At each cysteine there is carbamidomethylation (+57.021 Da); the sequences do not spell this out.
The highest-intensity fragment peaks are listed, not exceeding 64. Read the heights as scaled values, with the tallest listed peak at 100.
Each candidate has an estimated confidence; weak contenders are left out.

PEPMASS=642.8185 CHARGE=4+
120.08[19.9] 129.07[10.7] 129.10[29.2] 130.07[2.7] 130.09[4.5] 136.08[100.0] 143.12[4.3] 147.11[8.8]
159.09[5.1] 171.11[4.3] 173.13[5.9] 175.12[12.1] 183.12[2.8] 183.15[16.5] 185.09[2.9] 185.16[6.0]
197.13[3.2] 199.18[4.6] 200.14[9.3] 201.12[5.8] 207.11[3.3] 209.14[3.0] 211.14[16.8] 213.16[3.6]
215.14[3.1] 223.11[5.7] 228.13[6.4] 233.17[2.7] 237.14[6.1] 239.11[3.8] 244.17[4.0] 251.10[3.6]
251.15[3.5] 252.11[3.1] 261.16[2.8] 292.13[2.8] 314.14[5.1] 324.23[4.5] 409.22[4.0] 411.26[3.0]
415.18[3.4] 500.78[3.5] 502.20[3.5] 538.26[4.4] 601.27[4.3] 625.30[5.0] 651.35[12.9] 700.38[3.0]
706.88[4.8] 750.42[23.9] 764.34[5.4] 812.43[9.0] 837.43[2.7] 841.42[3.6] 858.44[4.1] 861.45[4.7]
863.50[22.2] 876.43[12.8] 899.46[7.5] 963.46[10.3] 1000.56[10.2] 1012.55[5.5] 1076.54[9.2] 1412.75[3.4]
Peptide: GAYSYNHVYTPTDVHLVIEYAR (confidence 0.90)
Chemical formula: C118H170N30O35
Theoretical neutral mass: 2567.2445 Da
Explained intensity: 49%
Bonds covered: 10 of 21
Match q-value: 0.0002
Precursor neutral mass: 2567.245 Da
Fragment annotation: 129.07 is b(2) | 136.08 is Imm-Y | 175.12 is y(1) | 185.16 is int. LV-CO | 209.14 is int. HV-CO | 213.16 is int. LV | 223.11 is int. YS-CO | 237.14 is int. HV | 251.10 is int. YS | 251.15 is int. HL | 252.11 is int. NH | 292.13 is b(3) | 314.14 is int. PTD | 409.22 is y(3) | 415.18 is int. YNH | 500.78 is y(8)^2 | 502.20 is int. SYNH | 538.26 is y(4) | 651.35 is y(5) | 706.88 is y(12)^2 | 750.42 is y(6) | 863.50 is y(7) | 1000.56 is y(8) | 1412.75 is y(12)

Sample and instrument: The origin of the sample is Gallus gallus. Conditions of this sample: material: enrichment culture cell pellet from caecal digesta; treatment: 13C-labelled myo-inositol, 1 mM; dose: 1 mM; time: 8 hour incubation; medium: anaerobic minimal medium, 39 °C. Proteolysis was carried out with trypsin. The fragmentation method was HCD, and the measurements were made on Q Exactive HF.